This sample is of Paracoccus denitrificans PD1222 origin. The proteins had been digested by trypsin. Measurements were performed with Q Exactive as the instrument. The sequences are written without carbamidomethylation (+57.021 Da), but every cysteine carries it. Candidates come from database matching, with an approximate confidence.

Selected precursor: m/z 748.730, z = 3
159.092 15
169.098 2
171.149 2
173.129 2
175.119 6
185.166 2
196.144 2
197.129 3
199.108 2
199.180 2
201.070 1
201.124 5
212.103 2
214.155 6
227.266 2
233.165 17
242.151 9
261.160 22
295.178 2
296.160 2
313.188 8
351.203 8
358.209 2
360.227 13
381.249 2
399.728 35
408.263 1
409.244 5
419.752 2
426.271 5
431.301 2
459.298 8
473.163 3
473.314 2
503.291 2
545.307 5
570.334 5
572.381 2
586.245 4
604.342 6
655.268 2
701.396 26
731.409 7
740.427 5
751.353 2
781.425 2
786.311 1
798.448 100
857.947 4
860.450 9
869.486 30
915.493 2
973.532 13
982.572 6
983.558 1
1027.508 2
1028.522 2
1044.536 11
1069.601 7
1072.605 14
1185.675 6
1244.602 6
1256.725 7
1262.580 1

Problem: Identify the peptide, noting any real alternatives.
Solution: LFVVLNDNEMSIAPPTGALSR (confidence 99%)

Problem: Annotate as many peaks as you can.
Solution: 169.098 [int AP], 173.129 [int SI-28], 175.119 [y1], 199.108 [int PT], 201.124 [int SI], 233.165 [a2], 242.151 [int GAL], 261.160 [b2], 296.160 [int PPT], 351.203 [y7^2], 358.209 [y3-17], 360.227 [b3], 399.728 [y8^2], 426.271 [int VVLN], 431.301 [a4], 459.298 [b4], 473.163 [int NDNE], 503.291 [y5], 572.381 [b5], 604.342 [y6], 701.396 [y7], 781.425 [y8-17], 798.448 [y8], 869.486 [y9], 915.493 [b8], 982.572 [y10], 1027.508 [b9-17], 1044.536 [b9], 1069.601 [y11], 1244.602 [b11-18]

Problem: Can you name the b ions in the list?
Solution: b2, b3, b4, b5, b8 and b9.

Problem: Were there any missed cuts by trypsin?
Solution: None present.